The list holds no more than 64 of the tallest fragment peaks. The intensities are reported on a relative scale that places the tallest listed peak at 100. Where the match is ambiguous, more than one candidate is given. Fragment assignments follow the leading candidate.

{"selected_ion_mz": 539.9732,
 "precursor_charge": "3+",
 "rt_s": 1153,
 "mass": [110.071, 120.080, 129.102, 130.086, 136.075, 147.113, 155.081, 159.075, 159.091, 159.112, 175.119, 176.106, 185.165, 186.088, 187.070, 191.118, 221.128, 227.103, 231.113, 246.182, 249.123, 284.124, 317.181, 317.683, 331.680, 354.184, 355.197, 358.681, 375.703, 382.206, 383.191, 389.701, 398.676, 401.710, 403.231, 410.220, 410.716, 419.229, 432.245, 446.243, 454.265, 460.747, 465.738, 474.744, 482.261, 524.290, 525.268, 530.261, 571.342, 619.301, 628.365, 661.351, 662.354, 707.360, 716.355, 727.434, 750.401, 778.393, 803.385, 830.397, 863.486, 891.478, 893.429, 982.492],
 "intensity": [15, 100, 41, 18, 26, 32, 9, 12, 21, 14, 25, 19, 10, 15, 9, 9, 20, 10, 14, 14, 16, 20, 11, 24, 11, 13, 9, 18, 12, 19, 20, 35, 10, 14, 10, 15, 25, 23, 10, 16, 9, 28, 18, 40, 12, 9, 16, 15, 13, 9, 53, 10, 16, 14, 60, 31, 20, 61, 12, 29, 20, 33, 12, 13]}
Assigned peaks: y1 147.113; y2 246.182; y5 571.342; y6 628.365; y7 727.434; b7 707.360; b7²⁺ 354.184; b8 778.393; b8²⁺ 389.701; b9 891.478; b9²⁺ 446.243; b11²⁺ 524.290; y1-H2O 129.102; y1-NH3 130.086; a8 750.401; a9 863.486; int GGA 186.088; int GPE 284.124; int VGPE 383.191; imm H 110.071
Peptide: THRPTGGALVGPEVVK
Est. probability: 90%
Could also be: -
Calculated monoisotopic mass: 1616.8998 Da
Mass error: -1.3 ppm
Explained intensity: 37%
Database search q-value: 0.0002
Order taken from the database: T1-G7, P12-V14

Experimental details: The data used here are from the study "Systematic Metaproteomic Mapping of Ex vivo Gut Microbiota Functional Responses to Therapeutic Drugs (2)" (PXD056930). Digest: trypsin. The instrument was Orbitrap Exploris 480, and the fragmentation method was HCD.